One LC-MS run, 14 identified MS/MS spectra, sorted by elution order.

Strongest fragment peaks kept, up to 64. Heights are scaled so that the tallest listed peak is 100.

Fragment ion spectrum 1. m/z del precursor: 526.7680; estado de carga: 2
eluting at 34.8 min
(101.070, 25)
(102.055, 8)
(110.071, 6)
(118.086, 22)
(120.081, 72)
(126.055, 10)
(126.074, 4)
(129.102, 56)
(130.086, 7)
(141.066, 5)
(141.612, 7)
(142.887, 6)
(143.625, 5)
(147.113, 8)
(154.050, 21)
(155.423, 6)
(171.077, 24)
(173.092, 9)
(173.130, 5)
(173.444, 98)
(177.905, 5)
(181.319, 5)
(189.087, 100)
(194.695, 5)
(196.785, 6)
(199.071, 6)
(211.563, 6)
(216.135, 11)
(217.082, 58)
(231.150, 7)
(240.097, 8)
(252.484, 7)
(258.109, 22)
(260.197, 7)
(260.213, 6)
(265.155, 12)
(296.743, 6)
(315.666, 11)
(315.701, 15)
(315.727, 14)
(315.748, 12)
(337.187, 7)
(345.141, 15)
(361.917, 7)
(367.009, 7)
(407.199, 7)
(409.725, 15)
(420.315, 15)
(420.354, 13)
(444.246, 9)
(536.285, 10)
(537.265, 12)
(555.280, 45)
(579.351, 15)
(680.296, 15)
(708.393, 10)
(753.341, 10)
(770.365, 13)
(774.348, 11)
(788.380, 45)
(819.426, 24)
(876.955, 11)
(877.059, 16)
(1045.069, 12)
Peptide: SEQESKVFV (99%)
Bond coverage: 5 of 8
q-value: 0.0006
Taxon: Homo sapiens
Fragment annotation: y1 +V at 118.086; y2 +F at 265.155; y5 +SKV at 579.351; y6 +E at 708.393; b2 +SE at 217.082; b3 +Q at 345.141; b7 at 788.380; y7-NH3 at 819.426; y7-H2O^2 at 409.725; b2-H2O at 199.071; b7-H2O at 770.365; a2 at 189.087; ESKV internal at 444.246; imm Q at 101.070; imm E at 102.055; imm F at 120.081

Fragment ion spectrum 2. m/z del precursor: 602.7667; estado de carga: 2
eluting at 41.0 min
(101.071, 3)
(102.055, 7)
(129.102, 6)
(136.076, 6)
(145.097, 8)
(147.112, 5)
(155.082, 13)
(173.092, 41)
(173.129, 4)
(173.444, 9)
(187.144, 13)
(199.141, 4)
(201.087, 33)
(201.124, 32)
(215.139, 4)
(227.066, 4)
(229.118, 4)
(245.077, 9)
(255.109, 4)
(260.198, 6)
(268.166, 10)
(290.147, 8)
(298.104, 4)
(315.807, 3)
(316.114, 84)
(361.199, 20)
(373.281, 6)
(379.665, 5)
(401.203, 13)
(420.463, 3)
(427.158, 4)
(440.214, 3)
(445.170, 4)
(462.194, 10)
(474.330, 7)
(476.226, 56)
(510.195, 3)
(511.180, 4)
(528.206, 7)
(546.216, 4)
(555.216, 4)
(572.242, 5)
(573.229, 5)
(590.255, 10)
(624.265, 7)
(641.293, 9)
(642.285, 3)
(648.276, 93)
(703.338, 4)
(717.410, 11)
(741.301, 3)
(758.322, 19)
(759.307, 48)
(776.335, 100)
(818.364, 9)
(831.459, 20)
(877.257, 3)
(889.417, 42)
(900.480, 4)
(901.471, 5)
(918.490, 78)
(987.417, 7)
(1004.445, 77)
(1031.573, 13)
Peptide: AEDIQGDDRW (99%)
Bond coverage: 6 of 9
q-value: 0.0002
Taxon: Homo sapiens
Fragment annotation: y2 +RW at 361.199; y3 +D at 476.226; y5 +GD at 648.276; y6 +Q at 776.335; y7 +I at 889.417; y8 +D at 1004.445; b2 +AE at 201.087; b3 +D at 316.114; y6-H2O at 758.322; y6-NH3 at 759.307; y6-H2O^2 at 379.665; y8-NH3 at 987.417; b3-H2O at 298.104; a2 at 173.092; DI-CO internal at 201.124; ED-H2O internal at 227.066; DI internal at 229.118; ED internal at 245.077; imm Q at 101.071; imm E at 102.055

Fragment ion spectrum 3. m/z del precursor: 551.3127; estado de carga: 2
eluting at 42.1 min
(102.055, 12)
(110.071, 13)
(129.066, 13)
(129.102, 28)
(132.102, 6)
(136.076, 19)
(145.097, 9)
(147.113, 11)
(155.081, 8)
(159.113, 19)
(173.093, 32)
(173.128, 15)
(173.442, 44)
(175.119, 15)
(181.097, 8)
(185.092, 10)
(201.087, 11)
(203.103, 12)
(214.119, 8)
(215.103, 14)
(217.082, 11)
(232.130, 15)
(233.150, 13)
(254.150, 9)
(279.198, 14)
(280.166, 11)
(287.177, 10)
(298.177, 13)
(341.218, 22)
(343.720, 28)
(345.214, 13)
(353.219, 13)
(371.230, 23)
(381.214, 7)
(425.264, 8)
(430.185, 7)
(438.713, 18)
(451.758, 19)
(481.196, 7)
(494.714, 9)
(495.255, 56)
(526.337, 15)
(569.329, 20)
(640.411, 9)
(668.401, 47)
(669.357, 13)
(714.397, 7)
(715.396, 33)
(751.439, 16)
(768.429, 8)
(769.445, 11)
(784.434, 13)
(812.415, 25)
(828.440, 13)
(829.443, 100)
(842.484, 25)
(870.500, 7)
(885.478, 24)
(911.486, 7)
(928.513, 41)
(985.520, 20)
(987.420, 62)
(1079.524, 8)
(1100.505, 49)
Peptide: KELPTVTTNV (90%)
Bond coverage: 5 of 9
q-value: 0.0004
Taxon: Homo sapiens
Fragment annotation: y2 +NV at 232.130; b3 +KEL at 371.230; b5 +PT at 569.329; b6 +V at 668.401; b7 +T at 769.445; b8 +T at 870.500; y2-H2O at 214.119; y2-NH3 at 215.103; b3-H2O at 353.219; b7-H2O at 751.439; imm E at 102.055

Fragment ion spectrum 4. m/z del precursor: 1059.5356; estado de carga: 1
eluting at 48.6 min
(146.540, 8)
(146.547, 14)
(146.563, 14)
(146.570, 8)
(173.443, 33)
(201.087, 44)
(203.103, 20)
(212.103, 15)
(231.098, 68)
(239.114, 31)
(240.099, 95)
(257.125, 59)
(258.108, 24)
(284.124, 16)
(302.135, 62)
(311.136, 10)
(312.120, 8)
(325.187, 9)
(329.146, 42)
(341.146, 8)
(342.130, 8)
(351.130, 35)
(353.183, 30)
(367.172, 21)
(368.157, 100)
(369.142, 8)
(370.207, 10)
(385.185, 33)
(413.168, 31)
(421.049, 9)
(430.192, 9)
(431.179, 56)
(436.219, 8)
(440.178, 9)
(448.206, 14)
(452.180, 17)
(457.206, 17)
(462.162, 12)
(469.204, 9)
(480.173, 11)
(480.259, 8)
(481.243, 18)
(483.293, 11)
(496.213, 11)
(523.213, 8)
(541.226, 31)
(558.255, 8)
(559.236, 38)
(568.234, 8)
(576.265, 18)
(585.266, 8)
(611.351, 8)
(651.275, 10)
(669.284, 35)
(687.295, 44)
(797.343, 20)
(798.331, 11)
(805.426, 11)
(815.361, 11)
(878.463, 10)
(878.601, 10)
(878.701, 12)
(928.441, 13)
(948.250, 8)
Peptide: TEAEQQQLI (99%)
Bond coverage: 7 of 8
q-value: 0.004
Fragment annotation: b2 +TE at 231.098; b3 +A at 302.135; b4 +E at 431.179; b5 +Q at 559.236; b6 +Q at 687.295; b7 +Q at 815.361; b8 +L at 928.441; y4-H2O at 483.293; b4-H2O at 413.168; b5-H2O at 541.226; b6-H2O at 669.284; b7-H2O at 797.343; b7-NH3 at 798.331; a2 at 203.103; AEQ-H2O internal at 311.136; AEQ internal at 329.146; QQL internal at 370.207; QQQ internal at 385.185; AEQQ internal at 457.206

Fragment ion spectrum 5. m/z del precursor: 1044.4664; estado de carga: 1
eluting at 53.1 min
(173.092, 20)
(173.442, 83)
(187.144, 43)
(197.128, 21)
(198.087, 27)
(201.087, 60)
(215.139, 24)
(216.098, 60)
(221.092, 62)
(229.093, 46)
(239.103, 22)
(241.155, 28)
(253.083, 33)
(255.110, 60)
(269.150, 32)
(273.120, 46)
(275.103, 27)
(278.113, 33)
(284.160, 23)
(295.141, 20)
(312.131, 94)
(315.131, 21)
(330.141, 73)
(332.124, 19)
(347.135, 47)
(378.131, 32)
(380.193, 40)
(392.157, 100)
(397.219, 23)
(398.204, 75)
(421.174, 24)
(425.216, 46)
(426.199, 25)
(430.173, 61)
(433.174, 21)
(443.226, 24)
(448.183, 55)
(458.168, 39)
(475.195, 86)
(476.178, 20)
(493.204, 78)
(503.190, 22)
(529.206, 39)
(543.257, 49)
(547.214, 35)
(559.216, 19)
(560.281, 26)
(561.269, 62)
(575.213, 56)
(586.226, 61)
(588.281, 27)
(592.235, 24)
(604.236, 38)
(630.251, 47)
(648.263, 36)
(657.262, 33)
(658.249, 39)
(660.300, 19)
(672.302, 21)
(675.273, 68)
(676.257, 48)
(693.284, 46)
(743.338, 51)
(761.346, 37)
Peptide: AEYGGNTLGY (90%)
Bond coverage: 5 of 9
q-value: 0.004
Taxon: Homo sapiens
Fragment annotation: y2 +GY at 239.103; b2 +AE at 201.087; b4 +YG at 421.174; b6 +GN at 592.235; b7 +T at 693.284; y2-H2O at 221.092; b6-NH3 at 575.213; b7-H2O at 675.273; b7-NH3 at 676.257; a2 at 173.092

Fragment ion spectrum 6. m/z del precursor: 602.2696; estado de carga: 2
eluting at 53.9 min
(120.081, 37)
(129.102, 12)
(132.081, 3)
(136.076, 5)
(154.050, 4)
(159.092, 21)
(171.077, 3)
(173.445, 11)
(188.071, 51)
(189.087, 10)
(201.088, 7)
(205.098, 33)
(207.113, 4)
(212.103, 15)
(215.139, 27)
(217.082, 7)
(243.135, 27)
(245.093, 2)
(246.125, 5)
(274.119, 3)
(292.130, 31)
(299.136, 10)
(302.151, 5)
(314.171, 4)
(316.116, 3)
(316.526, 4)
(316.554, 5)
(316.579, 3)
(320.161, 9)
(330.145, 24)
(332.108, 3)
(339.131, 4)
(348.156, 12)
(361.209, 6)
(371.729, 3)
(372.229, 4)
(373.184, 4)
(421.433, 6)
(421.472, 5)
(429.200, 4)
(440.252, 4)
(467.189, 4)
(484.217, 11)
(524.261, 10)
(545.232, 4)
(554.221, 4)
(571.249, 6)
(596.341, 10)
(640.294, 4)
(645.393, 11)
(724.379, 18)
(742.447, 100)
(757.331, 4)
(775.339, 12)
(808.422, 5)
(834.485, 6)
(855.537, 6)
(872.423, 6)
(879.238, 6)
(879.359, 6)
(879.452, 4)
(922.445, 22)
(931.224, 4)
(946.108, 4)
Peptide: LEADPNSGQSW (99%)
Bond coverage: 6 of 10
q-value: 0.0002
Fragment annotation: y1 +W at 205.098; y2 +S at 292.130; y7 at 775.339; b2 +LE at 243.135; b3 +A at 314.171; b4 +D at 429.200; b6 +PN at 640.294; y2-H2O at 274.119; y7-H2O at 757.331; a2 at 215.139; PNS internal at 299.136; EAD internal at 316.116; PNSGQ internal at 484.217; PNSGQS internal at 571.249; imm W at 159.092

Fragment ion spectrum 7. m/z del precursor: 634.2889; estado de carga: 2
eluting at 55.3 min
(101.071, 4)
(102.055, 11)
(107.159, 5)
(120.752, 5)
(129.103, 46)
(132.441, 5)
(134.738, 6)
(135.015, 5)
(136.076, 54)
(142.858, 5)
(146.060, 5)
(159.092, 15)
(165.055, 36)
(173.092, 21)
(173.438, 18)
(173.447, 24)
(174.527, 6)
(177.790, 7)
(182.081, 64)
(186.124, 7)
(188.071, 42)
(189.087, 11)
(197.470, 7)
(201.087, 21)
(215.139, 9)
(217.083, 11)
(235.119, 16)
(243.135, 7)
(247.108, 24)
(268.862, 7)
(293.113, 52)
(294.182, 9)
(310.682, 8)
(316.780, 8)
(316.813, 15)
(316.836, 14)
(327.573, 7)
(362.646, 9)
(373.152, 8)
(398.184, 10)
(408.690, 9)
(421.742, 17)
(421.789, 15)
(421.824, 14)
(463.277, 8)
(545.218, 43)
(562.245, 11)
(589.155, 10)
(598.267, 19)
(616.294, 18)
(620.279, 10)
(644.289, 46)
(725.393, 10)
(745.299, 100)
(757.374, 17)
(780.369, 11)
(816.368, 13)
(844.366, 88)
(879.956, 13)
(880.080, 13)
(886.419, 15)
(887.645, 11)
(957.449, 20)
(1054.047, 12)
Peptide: AEPHYM(ox)VLEY (99%)
Bond coverage: 6 of 9
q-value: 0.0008
Taxon: Homo sapiens
Fragment annotation: y1 +Y at 182.081; b2 +AE at 201.087; b5 +PHY at 598.267; b6 +M(ox) at 745.299; b6^2 at 373.152; b7 +V at 844.366; b8 +L at 957.449; y2-H2O at 293.113; b7-CH4SO at 780.369; a2 at 173.092; a7 at 816.368; PHY internal at 398.184; PHYM(ox) internal at 545.218; PHYM(ox)V internal at 644.289; PHYM(ox)VL internal at 757.374; imm E at 102.055; imm Y at 136.076

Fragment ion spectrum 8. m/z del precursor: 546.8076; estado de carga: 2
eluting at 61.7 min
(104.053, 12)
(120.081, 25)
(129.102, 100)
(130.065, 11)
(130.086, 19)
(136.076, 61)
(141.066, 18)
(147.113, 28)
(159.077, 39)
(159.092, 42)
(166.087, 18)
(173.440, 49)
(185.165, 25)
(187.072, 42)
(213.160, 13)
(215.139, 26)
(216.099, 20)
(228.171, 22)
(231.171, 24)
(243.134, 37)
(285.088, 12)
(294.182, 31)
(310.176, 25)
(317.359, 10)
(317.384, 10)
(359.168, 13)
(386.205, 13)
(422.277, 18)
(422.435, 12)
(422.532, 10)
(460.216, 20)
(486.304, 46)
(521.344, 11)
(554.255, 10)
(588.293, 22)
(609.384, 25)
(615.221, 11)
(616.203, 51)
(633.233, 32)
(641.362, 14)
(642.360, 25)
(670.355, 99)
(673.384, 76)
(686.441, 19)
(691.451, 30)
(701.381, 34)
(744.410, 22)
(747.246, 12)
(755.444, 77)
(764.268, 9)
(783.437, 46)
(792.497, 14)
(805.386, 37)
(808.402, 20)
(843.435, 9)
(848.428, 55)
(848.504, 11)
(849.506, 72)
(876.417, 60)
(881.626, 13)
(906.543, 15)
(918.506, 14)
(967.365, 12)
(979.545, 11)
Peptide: GENTGIVKKF (90%)
Bond coverage: 7 of 9
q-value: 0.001
Taxon: Homo sapiens
Fragment annotation: y1 +F at 166.087; y2 +K at 294.182; y3 +K at 422.277; y4 +V at 521.344; y6 +GI at 691.451; y7 +T at 792.497; y8 +N at 906.543; b2 +GE at 187.072; b6-H2O at 554.255; a2 at 159.077; imm F at 120.081

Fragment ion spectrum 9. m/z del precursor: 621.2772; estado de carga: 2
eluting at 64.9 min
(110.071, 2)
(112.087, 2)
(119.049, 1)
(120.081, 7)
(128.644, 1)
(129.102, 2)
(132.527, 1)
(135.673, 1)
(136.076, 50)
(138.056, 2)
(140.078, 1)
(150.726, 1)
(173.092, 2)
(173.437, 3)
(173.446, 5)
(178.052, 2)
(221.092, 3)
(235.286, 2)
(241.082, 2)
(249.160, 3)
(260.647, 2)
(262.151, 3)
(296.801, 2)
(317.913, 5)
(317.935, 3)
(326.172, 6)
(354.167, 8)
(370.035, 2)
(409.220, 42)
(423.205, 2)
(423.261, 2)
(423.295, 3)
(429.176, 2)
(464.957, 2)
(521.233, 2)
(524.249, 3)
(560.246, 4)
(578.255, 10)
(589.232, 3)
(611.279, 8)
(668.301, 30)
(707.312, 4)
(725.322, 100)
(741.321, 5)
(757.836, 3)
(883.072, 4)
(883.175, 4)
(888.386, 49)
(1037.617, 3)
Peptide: (pyro)-QEIYGGSDSRF (99%)
Bond coverage: 7 of 10
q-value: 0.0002
Taxon: Homo sapiens
Fragment annotation: y3 +SRF at 409.220; y4 +D at 524.249; y5 +S at 611.279; y6 +G at 668.301; y7 +G at 725.322; y8 +Y at 888.386; b2 +(pyro)-QE at 241.082; b3 +I at 354.167; y7-H2O at 707.312; a3 at 326.172; YG internal at 221.092; imm R-NH3 at 112.087; imm F at 120.081; imm Y at 136.076

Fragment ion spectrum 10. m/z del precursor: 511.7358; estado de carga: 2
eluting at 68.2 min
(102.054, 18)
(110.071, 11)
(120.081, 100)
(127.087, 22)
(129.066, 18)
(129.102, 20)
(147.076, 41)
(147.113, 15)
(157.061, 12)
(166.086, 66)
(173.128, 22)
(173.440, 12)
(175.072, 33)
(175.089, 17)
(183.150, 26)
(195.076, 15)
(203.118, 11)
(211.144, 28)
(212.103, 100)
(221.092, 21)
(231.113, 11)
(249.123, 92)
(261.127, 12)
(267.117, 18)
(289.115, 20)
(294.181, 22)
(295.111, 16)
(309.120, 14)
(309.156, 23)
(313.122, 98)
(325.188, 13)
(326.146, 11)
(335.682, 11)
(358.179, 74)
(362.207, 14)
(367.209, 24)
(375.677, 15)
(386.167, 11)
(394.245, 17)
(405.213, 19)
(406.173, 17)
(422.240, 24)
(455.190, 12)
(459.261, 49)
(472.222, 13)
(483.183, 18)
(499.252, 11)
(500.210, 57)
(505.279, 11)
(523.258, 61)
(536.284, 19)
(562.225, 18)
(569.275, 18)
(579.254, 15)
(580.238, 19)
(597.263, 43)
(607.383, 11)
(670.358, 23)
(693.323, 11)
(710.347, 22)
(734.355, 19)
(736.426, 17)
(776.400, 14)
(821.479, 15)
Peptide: SSNPNPLM(ox)F (99%)
Bond coverage: 7 of 8
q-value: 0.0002
Taxon: Homo sapiens
Fragment annotation: y1 +F at 166.086; y2 +M(ox) at 313.122; y4 +PL at 523.258; y6 +PN at 734.355; b2 +SS at 175.072; b3 +N at 289.115; b4 +P at 386.167; b5 +N at 500.210; b6 +P at 597.263; b7 +L at 710.347; y2-CH4SO at 249.123; y2-H2O at 295.111; y3-CH4SO at 362.207; y4-CH4SO at 459.261; y6-CH4SO at 670.358; b2-H2O at 157.061; b5-NH3 at 483.183; b6-H2O at 579.254; b6-NH3 at 580.238; b7-NH3 at 693.323; a2 at 147.076; PNP internal at 309.156; NPL internal at 325.188; NPN internal at 326.146; PLM(ox) internal at 358.179; PNPL internal at 422.240; NPLM(ox) internal at 472.222; PNPLM(ox) internal at 569.275; imm F at 120.081

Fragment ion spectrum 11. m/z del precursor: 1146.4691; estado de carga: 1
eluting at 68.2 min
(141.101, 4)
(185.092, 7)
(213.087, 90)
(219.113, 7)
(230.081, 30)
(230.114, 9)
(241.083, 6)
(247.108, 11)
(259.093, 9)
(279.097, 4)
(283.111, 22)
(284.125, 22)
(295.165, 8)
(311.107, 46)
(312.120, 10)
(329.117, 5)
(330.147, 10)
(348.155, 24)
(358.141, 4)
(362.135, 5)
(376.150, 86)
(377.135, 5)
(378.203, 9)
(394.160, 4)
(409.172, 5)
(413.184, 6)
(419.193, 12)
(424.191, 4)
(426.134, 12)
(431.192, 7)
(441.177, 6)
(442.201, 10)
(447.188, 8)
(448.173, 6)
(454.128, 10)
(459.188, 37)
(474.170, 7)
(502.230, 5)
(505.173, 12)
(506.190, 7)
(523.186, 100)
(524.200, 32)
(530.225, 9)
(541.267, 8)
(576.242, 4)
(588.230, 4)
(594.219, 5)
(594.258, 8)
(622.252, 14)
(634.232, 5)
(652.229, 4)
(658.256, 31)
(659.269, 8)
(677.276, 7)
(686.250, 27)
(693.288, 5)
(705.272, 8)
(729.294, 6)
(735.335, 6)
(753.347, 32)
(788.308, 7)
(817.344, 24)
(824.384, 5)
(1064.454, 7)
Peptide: EEAPDYM(ox)YL (90%)
Bond coverage: 4 of 8
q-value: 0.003
Taxon: Homo sapiens
Fragment annotation: y2 +YL at 295.165; y3 +M(ox) at 442.201; y6 +PDY at 817.344; b2 +EE at 259.093; b6 at 705.272; y3-CH4SO at 378.203; y3-H2O at 424.191; y4-CH4SO at 541.267; y6-CH4SO at 753.347; y7-CH4SO at 824.384; b4-H2O at 409.172; b5-H2O at 524.200; b7-CH4SO at 788.308; a6 at 677.276

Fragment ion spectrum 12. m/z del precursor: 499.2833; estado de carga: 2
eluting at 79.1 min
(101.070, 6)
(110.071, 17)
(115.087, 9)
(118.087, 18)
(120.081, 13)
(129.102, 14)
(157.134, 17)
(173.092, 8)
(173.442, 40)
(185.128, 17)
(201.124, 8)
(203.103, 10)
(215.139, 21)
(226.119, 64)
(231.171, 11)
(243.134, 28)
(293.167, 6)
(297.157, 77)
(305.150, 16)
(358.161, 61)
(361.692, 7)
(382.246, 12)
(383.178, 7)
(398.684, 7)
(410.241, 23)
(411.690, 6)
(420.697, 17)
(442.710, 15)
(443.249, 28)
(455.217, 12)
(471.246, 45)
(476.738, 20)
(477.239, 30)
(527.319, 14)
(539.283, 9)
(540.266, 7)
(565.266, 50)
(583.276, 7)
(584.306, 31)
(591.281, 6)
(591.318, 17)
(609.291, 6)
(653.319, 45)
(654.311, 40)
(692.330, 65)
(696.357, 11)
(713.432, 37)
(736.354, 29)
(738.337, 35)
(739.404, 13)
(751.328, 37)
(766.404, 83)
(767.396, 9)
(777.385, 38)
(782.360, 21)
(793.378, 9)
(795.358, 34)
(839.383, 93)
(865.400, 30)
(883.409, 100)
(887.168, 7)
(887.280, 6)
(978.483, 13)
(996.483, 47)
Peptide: LEDIPQALV (90%)
Bond coverage: 6 of 8
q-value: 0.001
Taxon: Homo sapiens
Fragment annotation: y1 +V at 118.087; y2 +L at 231.171; y5 +PQA at 527.319; b2 +LE at 243.134; b3 +D at 358.161; b4 +I at 471.246; b6 +PQ at 696.357; b7 +A at 767.396; a2 at 215.139; a4 at 443.249; a7 at 739.404; imm Q at 101.070

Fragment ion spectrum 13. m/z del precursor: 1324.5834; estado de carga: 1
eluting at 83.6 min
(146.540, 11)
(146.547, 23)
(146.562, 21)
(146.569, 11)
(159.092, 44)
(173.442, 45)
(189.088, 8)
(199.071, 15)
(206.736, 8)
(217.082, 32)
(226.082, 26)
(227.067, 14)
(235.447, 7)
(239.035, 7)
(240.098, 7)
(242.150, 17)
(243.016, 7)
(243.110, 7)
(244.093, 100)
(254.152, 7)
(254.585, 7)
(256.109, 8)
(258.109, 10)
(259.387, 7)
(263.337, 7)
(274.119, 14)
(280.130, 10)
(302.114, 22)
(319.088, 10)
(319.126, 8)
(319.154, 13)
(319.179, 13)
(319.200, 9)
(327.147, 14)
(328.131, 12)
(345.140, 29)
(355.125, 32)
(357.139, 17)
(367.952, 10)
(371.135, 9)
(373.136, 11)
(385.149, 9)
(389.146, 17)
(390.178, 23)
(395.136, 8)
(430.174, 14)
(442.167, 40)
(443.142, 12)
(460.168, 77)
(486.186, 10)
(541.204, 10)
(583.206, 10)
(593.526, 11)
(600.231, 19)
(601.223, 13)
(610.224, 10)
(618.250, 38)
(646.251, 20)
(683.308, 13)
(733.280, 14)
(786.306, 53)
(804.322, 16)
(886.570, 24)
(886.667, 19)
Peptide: SEQDWSAIQNF (99%)
Bond coverage: 7 of 10
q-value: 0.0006
Taxon: Homo sapiens
Fragment annotation: y2 +NF at 280.130; b2 +SE at 217.082; b3 +Q at 345.140; b4 +D at 460.168; b5 +W at 646.251; b6 +S at 733.280; b7 +A at 804.322; y3-H2O at 390.178; b7-H2O at 786.306; a2 at 189.088; a5 at 618.250; EQD-H2O internal at 355.125; DWS-H2O internal at 371.135; EQD internal at 373.136; DWS internal at 389.146; QDW internal at 430.174; imm W at 159.092

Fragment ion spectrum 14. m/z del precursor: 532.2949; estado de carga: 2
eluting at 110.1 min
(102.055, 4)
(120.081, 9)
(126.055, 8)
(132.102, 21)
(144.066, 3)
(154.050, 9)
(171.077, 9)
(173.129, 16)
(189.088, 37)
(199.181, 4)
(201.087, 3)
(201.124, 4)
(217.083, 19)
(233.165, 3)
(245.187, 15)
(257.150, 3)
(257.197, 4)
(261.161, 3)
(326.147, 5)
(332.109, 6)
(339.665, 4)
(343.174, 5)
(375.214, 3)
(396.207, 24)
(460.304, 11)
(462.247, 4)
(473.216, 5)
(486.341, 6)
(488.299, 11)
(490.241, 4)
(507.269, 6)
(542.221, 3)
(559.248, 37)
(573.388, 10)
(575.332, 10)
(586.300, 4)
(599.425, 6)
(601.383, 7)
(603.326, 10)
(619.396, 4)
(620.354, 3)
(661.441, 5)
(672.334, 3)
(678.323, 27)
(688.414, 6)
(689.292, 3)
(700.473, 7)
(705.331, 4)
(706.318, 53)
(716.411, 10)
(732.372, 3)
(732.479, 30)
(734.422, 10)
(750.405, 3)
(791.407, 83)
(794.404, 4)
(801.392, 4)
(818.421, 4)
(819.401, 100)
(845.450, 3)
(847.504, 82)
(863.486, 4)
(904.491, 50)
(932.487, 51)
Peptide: SEDARFLLI (99%)
Bond coverage: 7 of 8
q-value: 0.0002
Taxon: Homo sapiens
Fragment annotation: y1 +I at 132.102; y2 +L at 245.187; y5 +RFL at 661.441; y6 +A at 732.479; y7 +D at 847.504; b2 +SE at 217.083; b3 +D at 332.109; b5 +AR at 559.248; b6 +F at 706.318; b7 +L at 819.401; b8 +L at 932.487; b5-NH3 at 542.221; b6-NH3 at 689.292; b7-H2O at 801.392; a2 at 189.088; a6 at 678.323; a7 at 791.407; a8 at 904.491; FL-CO internal at 233.165; FL internal at 261.161; DAR internal at 343.174; ARF internal at 375.214; ARFL internal at 488.299; DARF internal at 490.241; imm E at 102.055; imm F at 120.081

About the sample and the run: Source species: Homo sapiens. Peptides analyzed as is, no protease digest. Spectra were acquired on Orbitrap Fusion.